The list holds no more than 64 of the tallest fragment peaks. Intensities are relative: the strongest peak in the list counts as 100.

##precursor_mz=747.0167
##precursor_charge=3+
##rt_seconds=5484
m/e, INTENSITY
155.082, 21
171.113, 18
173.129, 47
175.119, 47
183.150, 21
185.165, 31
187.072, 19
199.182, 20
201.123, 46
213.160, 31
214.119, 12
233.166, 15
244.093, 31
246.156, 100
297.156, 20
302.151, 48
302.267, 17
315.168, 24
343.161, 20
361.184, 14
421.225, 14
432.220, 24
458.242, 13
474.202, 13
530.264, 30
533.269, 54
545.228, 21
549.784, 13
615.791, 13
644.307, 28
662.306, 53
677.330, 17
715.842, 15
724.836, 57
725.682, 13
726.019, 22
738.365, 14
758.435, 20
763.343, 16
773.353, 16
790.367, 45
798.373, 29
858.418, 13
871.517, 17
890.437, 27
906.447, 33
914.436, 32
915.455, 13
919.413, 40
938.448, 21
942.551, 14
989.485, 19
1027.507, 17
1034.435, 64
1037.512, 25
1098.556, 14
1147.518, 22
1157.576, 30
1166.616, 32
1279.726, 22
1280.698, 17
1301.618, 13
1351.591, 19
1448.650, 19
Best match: ADGVMAVFPGFLDEQETADAR (99%)
Modifications: none
Explained intensity: 49%
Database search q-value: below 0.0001
Protein match: Uncharacterized protein (Esi_0040_0051, D7G0C4)
Precursor neutral mass: 2238.028 Da
Peak identities:
175.12,y1
246.16,y2
361.18,y3
432.22,y4
533.27,y5
662.31,y6
790.37,y7
919.41,y8
1034.44,y9
1147.52,y10
1448.65,y13
724.84,y13++
798.37,y14++
187.07,b2
244.09,b3
343.16,b4
474.20,b5
644.31,b7
315.17,a4
155.08,internal-PG
171.11,internal-AV
302.15,internal-VMA
530.26,internal-PGFLD

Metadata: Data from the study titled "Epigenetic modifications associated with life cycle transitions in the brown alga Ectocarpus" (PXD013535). Organism(s): Ectocarpus siliculosus. The study surveys histone post-translational modifications in the brown alga Ectocarpus by mass spectrometry of gel-purified histones. It combines this census with ChIP-seq and RNA-seq of sporophyte and gametophyte generations to relate histone marks to generation-biased gene expression. The deposited runs are identification runs. Experimental condition: strain: Ec32; material: histones from isolated nuclei; extract: acid-extracted histones, SDS-PAGE gel band, protease digest. Peptides were produced with trypsin as the protease. Acquisition: HCD on Q Exactive HF-X.